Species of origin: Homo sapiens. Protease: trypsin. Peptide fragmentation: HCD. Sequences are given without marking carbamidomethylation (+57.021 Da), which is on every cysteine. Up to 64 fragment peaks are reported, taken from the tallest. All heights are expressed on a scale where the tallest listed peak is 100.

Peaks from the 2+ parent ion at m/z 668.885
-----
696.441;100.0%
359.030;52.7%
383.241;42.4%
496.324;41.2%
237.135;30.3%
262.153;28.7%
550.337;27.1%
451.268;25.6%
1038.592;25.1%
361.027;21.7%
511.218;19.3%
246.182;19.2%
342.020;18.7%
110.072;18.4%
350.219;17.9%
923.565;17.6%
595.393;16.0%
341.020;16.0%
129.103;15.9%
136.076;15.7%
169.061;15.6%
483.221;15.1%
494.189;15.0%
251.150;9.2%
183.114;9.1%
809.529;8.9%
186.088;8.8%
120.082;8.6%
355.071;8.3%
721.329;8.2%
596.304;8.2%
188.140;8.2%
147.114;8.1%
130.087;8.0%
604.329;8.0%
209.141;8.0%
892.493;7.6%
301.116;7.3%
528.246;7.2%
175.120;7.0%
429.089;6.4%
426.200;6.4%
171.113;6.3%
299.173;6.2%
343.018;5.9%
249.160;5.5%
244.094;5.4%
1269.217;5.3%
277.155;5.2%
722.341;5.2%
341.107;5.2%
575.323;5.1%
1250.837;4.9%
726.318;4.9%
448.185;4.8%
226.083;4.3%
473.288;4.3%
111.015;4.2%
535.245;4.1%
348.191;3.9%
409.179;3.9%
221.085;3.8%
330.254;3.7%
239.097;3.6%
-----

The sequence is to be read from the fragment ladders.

Taking the precursor at m/z 668.885 with its charge of 2+, we get a neutral mass of 1335.755 Da.

Take water plus a proton (19.018) as the start and read the y series from the C-terminus:
y1 147.114: +128.096 = K
y2 246.182: +99.068 = V
y3 383.241: +137.059 = H
y4 496.324: +113.083 = L/I
y5 595.393: +99.069 = V
y6 696.441: +101.048 = T
y7 809.529: +113.088 = L/I
y8 923.565: +114.036 = N
y9 1038.592: +115.027 = D
Intact peptide (MH+) less the final y ion: 298.17 = a gap, not read here

b ions in order from the N-terminus, measured from a proton (1.007):
b2 171.113: +170.106 = a gap (could be A + V, or G + L/I, in either order)
b3 299.173: +128.060 = Q
b5 528.246: +229.073 = a gap (could be D + N, in either order)

Sequence with mass gaps: {170.106}QDNLTVLHVK. L stands for leucine or isoleucine, which have the same mass.

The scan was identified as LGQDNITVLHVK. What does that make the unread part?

170.106 Da is LG, whose residues add up to 170.106.
Its calculated mass is 1335.751 Da, and the precursor gives 1335.755.

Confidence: 0.99
Labelled peaks:
- immonium H, 110.072
- y1-H2O, 129.103
- y1-NH3, 130.087
- y1, 147.114
- b2, 171.113
- internal GQ, 186.088
- internal HV-CO, 209.141
- internal HV, 237.135
- internal QD, 244.094
- y2, 246.182
- internal LH, 251.150
- b3, 299.173
- internal GQD, 301.116
- internal VLH, 350.219
- y3, 383.241
- internal TVLH, 451.268
- y4, 496.324
- b5-NH3, 511.218
- b5, 528.246
- y10-NH3++, 575.323
- y5, 595.393
- y6, 696.441
- y7, 809.529
- y8, 923.565
- y9, 1038.592